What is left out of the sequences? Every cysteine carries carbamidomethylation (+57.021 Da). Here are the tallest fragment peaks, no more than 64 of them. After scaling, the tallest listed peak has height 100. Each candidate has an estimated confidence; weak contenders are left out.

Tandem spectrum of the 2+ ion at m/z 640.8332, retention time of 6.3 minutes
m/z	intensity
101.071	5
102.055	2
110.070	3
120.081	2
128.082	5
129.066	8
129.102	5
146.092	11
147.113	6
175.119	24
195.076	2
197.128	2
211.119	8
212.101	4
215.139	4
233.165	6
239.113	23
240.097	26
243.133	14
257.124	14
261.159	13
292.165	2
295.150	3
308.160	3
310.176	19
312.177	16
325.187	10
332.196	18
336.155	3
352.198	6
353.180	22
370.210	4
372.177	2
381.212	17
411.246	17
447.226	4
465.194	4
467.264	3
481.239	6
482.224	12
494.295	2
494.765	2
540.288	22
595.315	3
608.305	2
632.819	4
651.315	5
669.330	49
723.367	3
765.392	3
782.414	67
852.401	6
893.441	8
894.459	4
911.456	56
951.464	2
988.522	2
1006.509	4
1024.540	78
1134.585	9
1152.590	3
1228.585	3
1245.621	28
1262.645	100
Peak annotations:
- 175.119: y1
- 312.177: y2
- 411.246: y3
- 540.288: y4
- 669.330: y5
- 782.414: y6
- 911.456: y7
- 1024.540: y8
- 1152.590: y9
- 257.124: b2
- 370.210: b3
- 295.150: y2-NH3
- 651.315: y5-H2O
- 765.392: y6-NH3
- 893.441: y7-H2O
- 447.226: y7-H2O++
- 1134.585: y9-H2O
- 239.113: b2-H2O
- 240.097: b2-NH3
- 352.198: b3-H2O
- 353.180: b3-NH3
- 481.239: b4-H2O
- 482.224: b4-NH3
- 723.367: b6-H2O
- 852.401: b7-H2O
- 101.071: a1
- 215.139: LE-CO internal
- 243.133: LE internal
- 372.177: ELE internal
- 102.055: imm E
- 110.070: imm H
Likeliest peptide: QQLELEEVHR
Estimated confidence: confident, 99%
Modified residues: none | Matched intensity: 63% | Cleavages seen: 9 of 9 | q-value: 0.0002 | Order taken from the database: none

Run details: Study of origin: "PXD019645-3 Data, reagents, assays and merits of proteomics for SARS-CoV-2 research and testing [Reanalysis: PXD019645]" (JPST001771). The study provides deep proteomes of cell line models used in SARS-CoV-2 research (Calu-3, Caco-2, ACE2-transfected A549, Vero E6) and follows proteome changes upon SARS-CoV-2 infection of Vero E6 cells. It also builds spectral libraries for DIA and PRM assays of viral proteins. Sample details: material: cells. The digesting enzyme was trypsin. The spectra were recorded on Orbitrap Fusion Lumos.